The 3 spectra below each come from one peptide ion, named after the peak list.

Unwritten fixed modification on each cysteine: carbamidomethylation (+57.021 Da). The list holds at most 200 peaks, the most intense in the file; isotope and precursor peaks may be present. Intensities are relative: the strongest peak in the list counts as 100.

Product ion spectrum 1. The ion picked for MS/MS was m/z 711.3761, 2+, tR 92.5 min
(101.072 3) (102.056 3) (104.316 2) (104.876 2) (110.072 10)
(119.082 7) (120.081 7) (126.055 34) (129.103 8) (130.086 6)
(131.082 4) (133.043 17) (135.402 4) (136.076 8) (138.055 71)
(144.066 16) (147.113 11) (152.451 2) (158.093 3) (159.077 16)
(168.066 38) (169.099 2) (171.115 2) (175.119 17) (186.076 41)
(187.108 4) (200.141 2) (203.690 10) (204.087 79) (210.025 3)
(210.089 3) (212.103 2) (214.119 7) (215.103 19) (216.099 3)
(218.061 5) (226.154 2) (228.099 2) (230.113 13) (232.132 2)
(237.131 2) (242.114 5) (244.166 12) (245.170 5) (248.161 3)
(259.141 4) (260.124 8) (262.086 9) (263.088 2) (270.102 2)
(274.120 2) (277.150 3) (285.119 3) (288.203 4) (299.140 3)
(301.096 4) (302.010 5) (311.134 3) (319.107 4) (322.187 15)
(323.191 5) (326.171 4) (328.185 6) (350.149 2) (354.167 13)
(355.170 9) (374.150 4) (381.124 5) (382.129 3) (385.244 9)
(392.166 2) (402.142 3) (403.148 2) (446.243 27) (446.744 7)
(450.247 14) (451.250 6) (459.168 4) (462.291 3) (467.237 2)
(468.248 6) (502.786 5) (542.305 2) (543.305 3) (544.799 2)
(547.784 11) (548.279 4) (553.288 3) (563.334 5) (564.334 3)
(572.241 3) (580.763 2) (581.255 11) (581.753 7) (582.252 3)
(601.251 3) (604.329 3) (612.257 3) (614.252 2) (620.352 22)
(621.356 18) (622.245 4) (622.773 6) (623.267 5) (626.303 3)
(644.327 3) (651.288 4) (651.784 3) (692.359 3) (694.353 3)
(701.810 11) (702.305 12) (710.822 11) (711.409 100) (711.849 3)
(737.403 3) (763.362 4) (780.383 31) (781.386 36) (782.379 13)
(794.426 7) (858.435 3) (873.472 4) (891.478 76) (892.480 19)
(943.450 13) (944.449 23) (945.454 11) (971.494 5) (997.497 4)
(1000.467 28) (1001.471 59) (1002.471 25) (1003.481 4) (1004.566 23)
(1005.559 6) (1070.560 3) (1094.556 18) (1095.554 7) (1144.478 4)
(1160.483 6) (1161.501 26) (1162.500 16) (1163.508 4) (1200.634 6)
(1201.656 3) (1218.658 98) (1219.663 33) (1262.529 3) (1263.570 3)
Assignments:
- 147.113: y1 +K
- 248.161: y2 +T
- 462.291: y4 +TL
- 737.403: y7 +SST
- 794.426: y8 +G
- 891.478: y9 +P
- 446.243: y9++
- 1004.566: y10 +L
- 502.786: y10++
- 215.103: b2 +VD
- 328.185: b3 +L
- 129.103: y1-H2O
- 130.086: y1-NH3
- 873.472: y9-H2O
- 187.108: a2
- 138.055: oxonium HexNAc fragment
- 144.066: oxonium HexNAc fragment
- 168.066: oxonium HexNAc-2H2O
- 186.076: oxonium HexNAc-H2O
- 204.087: oxonium HexNAc
- 1218.658: Y0
- 242.114: int. PGS
- 326.171: int. DLP
- 446.744: y9++ iso1
- 892.480: y9 iso1
- 1219.663: Y0 iso1
First choice: VDLPGSSTTLTK plus O-linked sugar of composition HexNAc1 (+203.079 Da), site not determined
Estimated probability: 0.90
Other possibilities: none

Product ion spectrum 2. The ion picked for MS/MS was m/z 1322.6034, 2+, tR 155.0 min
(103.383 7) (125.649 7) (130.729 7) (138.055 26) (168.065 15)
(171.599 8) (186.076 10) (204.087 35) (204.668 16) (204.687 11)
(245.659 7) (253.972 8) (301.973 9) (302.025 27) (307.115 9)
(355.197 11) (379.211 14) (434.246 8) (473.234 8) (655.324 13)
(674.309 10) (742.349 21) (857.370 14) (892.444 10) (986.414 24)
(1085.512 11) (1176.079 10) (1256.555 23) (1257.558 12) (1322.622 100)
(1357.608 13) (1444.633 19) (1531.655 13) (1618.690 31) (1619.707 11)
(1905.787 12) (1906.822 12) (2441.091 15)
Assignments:
- 379.211: y3 +GFR
- 655.324: y5 +FE
- 742.349: y6 +S
- 857.370: y7 +D
- 986.414: y8 +E
- 1256.555: y11 +GNV
- 1357.608: y12 +T
- 1444.633: y13 +S
- 1531.655: y14 +S
- 1618.690: y15 +S
- 355.197: b4-H2O
- 892.444: b9-H2O
- 138.055: oxonium HexNAc fragment
- 168.065: oxonium HexNAc-2H2O
- 186.076: oxonium HexNAc-H2O
- 204.087: oxonium HexNAc
- 2441.091: Y0
- 1257.558: y11 iso1
- 1619.707: y15 iso1
First choice: VATTYSSLSSSTGNVEDSFEGFR, carrying O-linked sugar of composition HexNAc1 (+203.079 Da) at an undetermined site
Estimated probability: 0.90
Other possibilities: none

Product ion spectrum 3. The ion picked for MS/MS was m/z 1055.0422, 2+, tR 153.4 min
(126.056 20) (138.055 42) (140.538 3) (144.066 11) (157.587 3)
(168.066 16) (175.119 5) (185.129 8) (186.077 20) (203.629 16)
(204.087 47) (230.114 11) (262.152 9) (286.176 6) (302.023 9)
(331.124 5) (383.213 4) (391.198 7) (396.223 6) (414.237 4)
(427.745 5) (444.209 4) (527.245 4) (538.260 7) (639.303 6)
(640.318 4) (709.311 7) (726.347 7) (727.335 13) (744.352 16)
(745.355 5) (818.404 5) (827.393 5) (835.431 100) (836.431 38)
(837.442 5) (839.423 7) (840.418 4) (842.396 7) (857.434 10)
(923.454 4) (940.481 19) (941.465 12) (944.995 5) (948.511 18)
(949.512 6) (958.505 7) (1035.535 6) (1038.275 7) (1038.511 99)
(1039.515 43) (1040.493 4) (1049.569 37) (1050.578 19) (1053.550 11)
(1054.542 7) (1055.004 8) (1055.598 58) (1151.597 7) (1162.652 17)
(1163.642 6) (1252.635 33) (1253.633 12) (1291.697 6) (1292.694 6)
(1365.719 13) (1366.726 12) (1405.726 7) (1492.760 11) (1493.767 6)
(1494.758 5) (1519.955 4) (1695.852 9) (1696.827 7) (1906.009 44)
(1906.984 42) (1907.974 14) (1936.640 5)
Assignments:
- 175.119: y1 +R
- 262.152: y2 +S
- 391.198: y3 +E
- 538.260: y4 +F
- 639.303: y5 +T
- 835.431: y7 +PV
- 948.511: y8 +I
- 1049.569: y9 +T
- 1162.652: y10 +I
- 1291.697: y11 +E
- 1405.726: y12 +N
- 1492.760: y13 +S
- 185.129: b2 +LA
- 286.176: b3 +T
- 414.237: b4 +Q
- 744.352: b7 +SNE
- 857.434: b8 +I
- 818.404: y7-NH3
- 396.223: b4-H2O
- 726.347: b7-H2O
- 727.335: b7-NH3
- 839.423: b8-H2O
- 940.481: b9-H2O
- 941.465: b9-NH3
- 1151.597: b11-NH3
- 138.055: oxonium HexNAc fragment
- 144.066: oxonium HexNAc fragment
- 168.066: oxonium HexNAc-2H2O
- 186.077: oxonium HexNAc-H2O
- 204.087: oxonium HexNAc
- 1906.009: Y0
- 230.114: int. TQ
- 331.124: int. SNE
- 444.209: int. SNEI
- 745.355: b7 iso1
- 836.431: y7 iso1
- 837.442: y7 iso2
- 949.512: y8 iso1
- 1050.578: y9 iso1
- 1292.694: y11 iso1
- 1493.767: y13 iso1
- 1494.758: y13 iso2
First choice: LATQSNEITIPVTFESR with O-linked sugar of composition HexNAc1 (+203.079 Da) (unlocalised)
Estimated probability: 0.90
Other possibilities: none

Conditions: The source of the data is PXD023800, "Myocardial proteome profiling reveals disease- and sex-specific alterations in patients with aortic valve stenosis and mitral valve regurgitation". In terms of species, the sample is from Homo sapiens. Left ventricular myocardial biopsies from patients with aortic valve stenosis, mitral valve regurgitation and healthy donor hearts were profiled by label-free proteomics to find disease- and sex-specific protein changes. Individual samples were measured on an Orbitrap Fusion, and a pooled reference peptide mix from all groups was measured on a Q Exactive HF-X. Digested with trypsin. Peptides were fragmented with HCD.